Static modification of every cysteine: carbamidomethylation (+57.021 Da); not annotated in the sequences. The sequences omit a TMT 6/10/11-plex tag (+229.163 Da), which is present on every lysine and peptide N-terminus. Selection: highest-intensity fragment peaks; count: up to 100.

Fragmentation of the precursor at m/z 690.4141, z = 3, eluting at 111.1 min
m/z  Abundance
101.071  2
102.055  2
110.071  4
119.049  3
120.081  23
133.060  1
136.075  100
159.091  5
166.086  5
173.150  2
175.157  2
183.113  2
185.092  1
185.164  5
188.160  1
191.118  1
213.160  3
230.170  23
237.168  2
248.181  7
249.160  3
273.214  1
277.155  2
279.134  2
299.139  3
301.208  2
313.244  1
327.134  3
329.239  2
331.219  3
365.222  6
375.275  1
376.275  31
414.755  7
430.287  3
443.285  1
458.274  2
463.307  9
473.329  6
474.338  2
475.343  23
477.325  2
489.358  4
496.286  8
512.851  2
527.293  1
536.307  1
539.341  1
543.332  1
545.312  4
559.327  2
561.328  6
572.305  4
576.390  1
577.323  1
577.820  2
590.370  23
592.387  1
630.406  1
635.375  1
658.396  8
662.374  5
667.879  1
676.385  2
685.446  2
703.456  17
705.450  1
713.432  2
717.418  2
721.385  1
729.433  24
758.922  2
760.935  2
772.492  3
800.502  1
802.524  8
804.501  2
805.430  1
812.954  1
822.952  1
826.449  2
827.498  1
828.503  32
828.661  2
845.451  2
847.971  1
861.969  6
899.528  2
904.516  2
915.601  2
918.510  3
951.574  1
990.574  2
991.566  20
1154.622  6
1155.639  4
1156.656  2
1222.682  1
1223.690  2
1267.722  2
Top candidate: VESIAVYYLVLDVK (secure, 99%)
Share of listed intensity explained: 64%; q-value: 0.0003; Stretches of unproven order: none
Peaks accounted for: 376.28 (y1) | 475.34 (y2) | 590.37 (y3) | 703.46 (y4) | 802.52 (y5) | 915.60 (y6) | 329.24 (b1) | 458.27 (b2) | 545.31 (b3) | 658.40 (b4) | 729.43 (b5) | 828.50 (b6) | 991.57 (b7) | 1154.62 (b8) | 1267.72 (b9) | 685.45 (y4-18) | 430.29 (a2) | 630.41 (a4) | 800.50 (a6) | 185.16 (internal LV-28) | 213.16 (internal LV) | 249.16 (internal YL-28) | 277.16 (internal YL) | 299.14 (internal YY-28) | 327.13 (internal YY) | 102.06 (imm E) | 136.08 (imm Y) | 230.17 (intact tag)

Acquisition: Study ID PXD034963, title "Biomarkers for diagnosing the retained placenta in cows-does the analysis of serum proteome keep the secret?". The sample originates from Bos taurus. Sample conditions: material: serum; time: 12-24 h after calving; mixed groups: retained placenta and physiologic puerperium samples plus pooled internal standard. The digesting enzyme was trypsin. Data acquired on Q Exactive.